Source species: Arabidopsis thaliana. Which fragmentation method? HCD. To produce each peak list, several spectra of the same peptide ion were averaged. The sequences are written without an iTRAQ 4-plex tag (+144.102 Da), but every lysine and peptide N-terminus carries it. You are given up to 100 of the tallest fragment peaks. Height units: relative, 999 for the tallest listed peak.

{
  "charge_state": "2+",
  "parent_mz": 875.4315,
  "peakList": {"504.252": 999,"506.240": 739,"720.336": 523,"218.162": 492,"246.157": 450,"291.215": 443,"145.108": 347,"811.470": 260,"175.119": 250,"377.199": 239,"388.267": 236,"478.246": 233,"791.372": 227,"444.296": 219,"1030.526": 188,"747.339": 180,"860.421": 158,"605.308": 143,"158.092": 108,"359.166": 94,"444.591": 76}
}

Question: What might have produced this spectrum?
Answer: TMEVDAVIGADGANSR - 99%

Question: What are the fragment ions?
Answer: intact tag (145.108), y1-NH3 (158.092), y1 (175.119), a1 (218.162), b1 (246.157), y3-NH3 (359.166), b2 (377.199), a3 (478.246), y5 (504.252), b3 (506.240), b4 (605.308), b5 (720.336), y8 (747.339), b6 (791.372), y9 (860.421), y11 (1030.526)

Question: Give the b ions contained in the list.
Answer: b1, b2, b3, b4, b5 and b6.

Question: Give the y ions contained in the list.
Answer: y1, y5, y8, y9 and y11.

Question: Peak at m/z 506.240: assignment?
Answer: The peak at m/z 506.240 is b3: the first 3 residues (TME), charge 1+.